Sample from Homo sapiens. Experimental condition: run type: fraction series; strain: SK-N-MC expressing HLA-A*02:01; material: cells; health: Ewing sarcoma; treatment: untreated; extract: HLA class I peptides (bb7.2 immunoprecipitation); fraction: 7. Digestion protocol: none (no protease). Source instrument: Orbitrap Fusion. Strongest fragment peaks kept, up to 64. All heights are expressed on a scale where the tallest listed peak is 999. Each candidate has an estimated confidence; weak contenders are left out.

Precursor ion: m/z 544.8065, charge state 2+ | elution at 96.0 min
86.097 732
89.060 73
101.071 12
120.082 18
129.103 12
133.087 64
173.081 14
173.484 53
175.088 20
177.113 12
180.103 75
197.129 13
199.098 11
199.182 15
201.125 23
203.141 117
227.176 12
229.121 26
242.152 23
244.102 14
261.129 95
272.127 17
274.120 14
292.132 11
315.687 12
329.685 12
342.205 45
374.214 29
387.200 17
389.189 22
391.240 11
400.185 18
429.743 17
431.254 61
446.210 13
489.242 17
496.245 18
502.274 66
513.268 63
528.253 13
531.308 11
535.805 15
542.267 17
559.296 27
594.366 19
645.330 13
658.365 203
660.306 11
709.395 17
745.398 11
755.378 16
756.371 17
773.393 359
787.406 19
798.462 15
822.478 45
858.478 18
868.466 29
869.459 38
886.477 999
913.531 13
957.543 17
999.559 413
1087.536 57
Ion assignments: 203.141 [y2+ +LA], 431.254 [y4+ +DL], 261.129 [b2+ +LM(+15.99)], 374.214 [b3+ +L], 502.274 [b4+ +Q], 559.296 [b5+ +G], 658.365 [b6+ +V], 773.393 [b7+ +D], 886.477 [b8+ +L], 999.559 [b9+ +L], 197.129 [b2-CH4SO+], 542.267 [b5-NH3+], 594.366 [b6-CH4SO+], 709.395 [b7-CH4SO+], 755.378 [b7-H2O+], 756.371 [b7-NH3+], 822.478 [b8-CH4SO+], 868.466 [b8-H2O+], 869.459 [b8-NH3+], 745.398 [a7+], 858.478 [a8+], 535.805 [precursor-H2O++], 199.182 [int(LL-CO)], 201.125 [int(DL-CO)], 227.176 [int(LL)], 229.121 [int(DL)], 242.152 [int(LQ)], 272.127 [int(GVD)], 342.205 [int(DLL)], 389.189 [int(M(+15.99)LQ)], 400.185 [int(QGVD)], 446.210 [int(M(+15.99)LQG)], 86.097 [imm. L/I], 101.071 [imm. Q]
Putative peptide: LM(+15.99)LQGVDLLA, probability 99%
Precursor error: +3.4 ppm
Matched intensity: 83%
Cleavages seen: 8 of 9
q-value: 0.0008
Source protein: 60 kDa heat shock protein, mitochondrial (HSPD1, P10809)
Residues: 39-48
Taxon: Homo sapiens